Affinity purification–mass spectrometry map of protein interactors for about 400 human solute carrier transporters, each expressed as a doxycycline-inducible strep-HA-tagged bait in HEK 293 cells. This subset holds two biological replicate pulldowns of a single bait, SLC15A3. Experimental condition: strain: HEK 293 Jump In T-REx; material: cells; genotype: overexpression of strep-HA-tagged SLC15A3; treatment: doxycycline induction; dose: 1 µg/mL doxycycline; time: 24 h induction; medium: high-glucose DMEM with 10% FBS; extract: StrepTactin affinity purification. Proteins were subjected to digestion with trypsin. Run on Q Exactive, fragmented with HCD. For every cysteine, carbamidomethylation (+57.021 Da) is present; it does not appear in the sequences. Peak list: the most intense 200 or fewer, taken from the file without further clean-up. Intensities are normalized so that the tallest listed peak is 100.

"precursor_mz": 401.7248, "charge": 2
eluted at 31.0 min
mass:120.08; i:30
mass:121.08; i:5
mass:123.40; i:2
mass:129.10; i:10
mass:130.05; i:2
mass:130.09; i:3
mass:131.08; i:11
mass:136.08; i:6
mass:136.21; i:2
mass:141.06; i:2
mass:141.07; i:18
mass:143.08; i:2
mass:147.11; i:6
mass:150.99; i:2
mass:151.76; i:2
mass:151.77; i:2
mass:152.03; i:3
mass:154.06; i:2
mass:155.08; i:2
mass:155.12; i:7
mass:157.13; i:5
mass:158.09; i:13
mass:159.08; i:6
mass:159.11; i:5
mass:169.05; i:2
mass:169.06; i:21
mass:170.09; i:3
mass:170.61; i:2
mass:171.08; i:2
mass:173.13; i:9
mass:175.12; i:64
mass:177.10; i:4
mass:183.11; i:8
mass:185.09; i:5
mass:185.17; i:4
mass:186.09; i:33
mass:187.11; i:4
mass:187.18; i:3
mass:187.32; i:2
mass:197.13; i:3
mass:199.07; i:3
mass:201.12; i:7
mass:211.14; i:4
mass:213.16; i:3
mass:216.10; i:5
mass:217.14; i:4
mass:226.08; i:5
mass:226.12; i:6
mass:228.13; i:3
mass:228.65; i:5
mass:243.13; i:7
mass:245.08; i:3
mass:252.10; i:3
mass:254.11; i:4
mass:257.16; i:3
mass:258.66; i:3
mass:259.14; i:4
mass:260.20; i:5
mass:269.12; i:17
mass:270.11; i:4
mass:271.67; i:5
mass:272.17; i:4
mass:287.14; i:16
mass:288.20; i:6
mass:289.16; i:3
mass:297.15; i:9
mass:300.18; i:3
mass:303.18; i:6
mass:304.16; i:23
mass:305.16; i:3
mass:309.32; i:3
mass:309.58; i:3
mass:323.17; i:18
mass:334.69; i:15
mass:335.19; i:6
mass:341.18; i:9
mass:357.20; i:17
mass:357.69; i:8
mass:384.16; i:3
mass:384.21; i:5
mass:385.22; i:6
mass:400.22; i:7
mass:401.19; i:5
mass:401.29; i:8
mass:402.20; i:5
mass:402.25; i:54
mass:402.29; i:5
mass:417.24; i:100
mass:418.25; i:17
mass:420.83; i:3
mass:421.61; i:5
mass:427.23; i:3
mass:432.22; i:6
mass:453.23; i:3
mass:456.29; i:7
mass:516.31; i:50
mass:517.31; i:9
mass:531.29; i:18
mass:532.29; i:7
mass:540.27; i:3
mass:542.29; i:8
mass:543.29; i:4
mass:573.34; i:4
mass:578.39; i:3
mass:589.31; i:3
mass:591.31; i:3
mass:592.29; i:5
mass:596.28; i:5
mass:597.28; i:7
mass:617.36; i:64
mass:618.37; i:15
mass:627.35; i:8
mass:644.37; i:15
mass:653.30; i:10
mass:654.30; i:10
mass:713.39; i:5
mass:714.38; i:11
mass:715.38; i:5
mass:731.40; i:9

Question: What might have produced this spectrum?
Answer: ANTVLER (99%)

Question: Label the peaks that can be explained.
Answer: [(158.09, "a2"), (169.06, "b2-NH3"), (173.13, "internal-TV-CO"), (175.12, "y1"), (183.11, "internal-TV-H2O"), (185.17, "internal-VL-CO"), (186.09, "b2"), (201.12, "internal-TV"), (213.16, "internal-VL"), (216.10, "internal-NT"), (243.13, "internal-LE"), (258.66, "y4++"), (259.14, "a3"), (269.12, "b3-H2O"), (270.11, "b3-NH3"), (287.14, "b3"), (300.18, "y5-H2O++"), (304.16, "y2"), (305.16, "y2 iso1"), (357.20, "y6-H2O++"), (357.69, "y6-NH3++"), (417.24, "y3"), (418.25, "y3 iso1"), (516.31, "y4"), (517.31, "y4 iso1"), (617.36, "y5"), (713.39, "y6-H2O"), (714.38, "y6-NH3"), (715.38, "y6-NH3 iso1"), (731.40, "y6")]

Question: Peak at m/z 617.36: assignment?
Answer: m/z 617.36 is due to y5, that is, the last 5 residues (TVLER), charge 1+.

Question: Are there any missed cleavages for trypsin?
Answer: It has none.

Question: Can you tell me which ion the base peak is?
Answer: m/z 417.24 is due to y3, that is, the last 3 residues (LER), charge 1+.

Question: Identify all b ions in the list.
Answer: b2 and b3.